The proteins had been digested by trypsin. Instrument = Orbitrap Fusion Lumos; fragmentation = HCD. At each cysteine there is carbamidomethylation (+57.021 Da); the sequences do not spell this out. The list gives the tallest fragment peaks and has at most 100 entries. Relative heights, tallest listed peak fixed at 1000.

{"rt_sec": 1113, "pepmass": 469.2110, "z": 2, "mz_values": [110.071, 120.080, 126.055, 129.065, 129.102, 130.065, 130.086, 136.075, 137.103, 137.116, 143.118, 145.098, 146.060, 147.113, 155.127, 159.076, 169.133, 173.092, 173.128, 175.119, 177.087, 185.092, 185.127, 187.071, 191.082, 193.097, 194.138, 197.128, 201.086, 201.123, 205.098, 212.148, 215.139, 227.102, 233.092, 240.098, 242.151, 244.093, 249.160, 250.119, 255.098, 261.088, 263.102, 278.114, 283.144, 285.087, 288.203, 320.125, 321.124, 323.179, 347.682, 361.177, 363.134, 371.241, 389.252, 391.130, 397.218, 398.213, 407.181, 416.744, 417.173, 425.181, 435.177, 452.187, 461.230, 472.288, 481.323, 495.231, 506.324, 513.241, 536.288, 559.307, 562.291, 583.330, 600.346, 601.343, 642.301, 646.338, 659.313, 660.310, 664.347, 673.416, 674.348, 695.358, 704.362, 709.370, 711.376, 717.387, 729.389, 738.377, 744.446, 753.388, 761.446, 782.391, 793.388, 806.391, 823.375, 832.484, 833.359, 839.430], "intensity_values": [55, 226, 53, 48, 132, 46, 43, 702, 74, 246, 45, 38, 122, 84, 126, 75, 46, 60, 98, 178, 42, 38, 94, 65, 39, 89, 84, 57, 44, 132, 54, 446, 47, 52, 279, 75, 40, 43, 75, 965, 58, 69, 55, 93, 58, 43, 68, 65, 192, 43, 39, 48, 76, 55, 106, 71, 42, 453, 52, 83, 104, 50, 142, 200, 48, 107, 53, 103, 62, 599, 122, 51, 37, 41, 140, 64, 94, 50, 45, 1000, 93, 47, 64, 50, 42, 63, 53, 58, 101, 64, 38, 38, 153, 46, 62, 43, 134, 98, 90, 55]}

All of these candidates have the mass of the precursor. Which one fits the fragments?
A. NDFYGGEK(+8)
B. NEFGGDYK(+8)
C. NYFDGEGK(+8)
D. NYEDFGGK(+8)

Answer: C

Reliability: confident
Identified fragments:
155.127 y(1)
212.148 y(2)
398.213 y(4)
513.241 y(5)
660.310 y(6)
823.375 y(7)
278.114 b(2)
425.181 b(3)
137.116 y(1)-H2O
194.138 y(2)-H2O
323.179 y(3)-H2O
495.231 y(5)-H2O
642.301 y(6)-H2O
261.088 b(2)-NH3
250.119 a(2)
159.076 internal-GE-CO
187.071 internal-GE
244.093 internal-GEG
263.102 internal-FD
320.125 internal-FDG
120.080 imm(F)
136.075 imm(Y)